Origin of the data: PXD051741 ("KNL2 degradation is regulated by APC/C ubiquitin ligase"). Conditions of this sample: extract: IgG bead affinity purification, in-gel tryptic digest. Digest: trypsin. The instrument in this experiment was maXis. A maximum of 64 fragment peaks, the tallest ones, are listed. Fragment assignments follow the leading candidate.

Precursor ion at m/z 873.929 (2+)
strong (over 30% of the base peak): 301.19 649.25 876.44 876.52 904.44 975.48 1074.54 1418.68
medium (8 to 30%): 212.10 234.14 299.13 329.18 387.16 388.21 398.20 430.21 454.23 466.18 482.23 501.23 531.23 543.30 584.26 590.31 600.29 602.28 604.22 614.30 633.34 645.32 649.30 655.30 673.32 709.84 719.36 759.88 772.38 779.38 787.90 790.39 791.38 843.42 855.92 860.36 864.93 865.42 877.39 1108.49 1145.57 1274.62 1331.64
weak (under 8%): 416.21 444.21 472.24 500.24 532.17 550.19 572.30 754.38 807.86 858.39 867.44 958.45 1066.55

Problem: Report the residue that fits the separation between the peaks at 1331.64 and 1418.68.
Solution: The gap is 87.04, which matches serine (S), residue mass 87.03.

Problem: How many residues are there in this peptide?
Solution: 18 residues.

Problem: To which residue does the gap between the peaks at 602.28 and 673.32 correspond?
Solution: A gap of 71.04 fits alanine (A), residue mass 71.04.

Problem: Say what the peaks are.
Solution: 212.10 -> b3-H2O | 234.14 -> y2 | 301.19 -> a4 | 329.18 -> b4 | 398.20 -> b5-H2O | 416.21 -> b5 | 444.21 -> internal NELS | 572.30 -> y5-H2O | 584.26 -> b7-H2O | 590.31 -> y5 | 602.28 -> b7 | 645.32 -> a8 | 655.30 -> b8-H2O | 673.32 -> b8 | 709.84 -> y14^2 | 719.36 -> y6 | 754.38 -> b9-H2O | 772.38 -> b9 | 779.38 -> y16-NH3^2 | 787.90 -> y16^2 | 790.39 -> y7 | 843.42 -> b10 | 864.93 -> p-H2O^2 | 865.42 -> p-NH3^2 | 904.44 -> y8 | 958.45 -> y9-NH3 | 975.48 -> y9 | 1074.54 -> y10 | 1145.57 -> y11 | 1274.62 -> y12 | 1331.64 -> y13 | 1418.68 -> y14

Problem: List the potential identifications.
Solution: ATGVSGEAVANAENELSK (99%)

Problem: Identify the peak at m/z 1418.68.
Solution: That peak, m/z 1418.68, is y14: the last 14 residues (SGEAVANAENELSK), charge 1+.

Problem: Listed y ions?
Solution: y2, y5, y6, y7, y8, y9, y10, y11, y12, y13, y14 and y16.